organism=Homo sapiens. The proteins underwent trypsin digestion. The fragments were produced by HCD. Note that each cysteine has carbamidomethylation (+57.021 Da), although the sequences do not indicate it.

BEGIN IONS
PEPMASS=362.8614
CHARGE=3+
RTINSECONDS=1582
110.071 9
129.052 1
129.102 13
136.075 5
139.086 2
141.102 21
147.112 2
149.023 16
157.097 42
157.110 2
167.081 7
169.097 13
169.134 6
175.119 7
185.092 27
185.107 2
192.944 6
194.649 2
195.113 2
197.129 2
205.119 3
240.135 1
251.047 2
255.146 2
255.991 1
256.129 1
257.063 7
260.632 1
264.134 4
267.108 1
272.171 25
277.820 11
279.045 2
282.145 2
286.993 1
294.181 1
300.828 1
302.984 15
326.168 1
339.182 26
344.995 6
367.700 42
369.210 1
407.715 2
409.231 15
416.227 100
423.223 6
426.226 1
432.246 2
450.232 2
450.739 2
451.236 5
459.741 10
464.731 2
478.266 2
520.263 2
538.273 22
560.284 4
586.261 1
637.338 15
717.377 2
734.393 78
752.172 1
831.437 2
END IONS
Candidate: APSPPVEHPR (99%)
Formula: C48H75N15O14 | Calculated monoisotopic mass: 1085.5618 Da | Intensity explained: 85% | Bonds covered: 9 of 9 | Species: Homo sapiens
Peak identities: immonium H = 110.07; a(2) = 141.10; internal PS-CO = 157.10; y(1)-H2O = 157.11; internal PS-H2O = 167.08; b(2) = 169.10; internal PV-CO = 169.13; y(1) = 175.12; internal PS = 185.09; internal PP = 195.11; internal PV = 197.13; y(3)^2 = 205.12; y(2)-NH3 = 255.15; b(3) = 256.13; y(4)-H2O^2 = 260.63; internal PSP-H2O = 264.13; internal EH = 267.11; y(2) = 272.17; y(7)^3 = 277.82; internal PSP = 282.15; internal PPV = 294.18; internal PVE = 326.17; y(9)^3 = 339.18; y(6)^2 = 367.70; y(7)-NH3^2 = 407.72; y(3) = 409.23; y(7)^2 = 416.23; internal PPVE = 423.22; b(5) = 450.23; y(8)-H2O^2 = 450.74; y(8)-NH3^2 = 451.24; y(8)^2 = 459.74; internal PSPPV = 478.27; y(4)-H2O = 520.26; y(4) = 538.27; internal PPVEH = 560.28; y(5) = 637.34; y(6)-NH3 = 717.38; y(6) = 734.39; y(7) = 831.44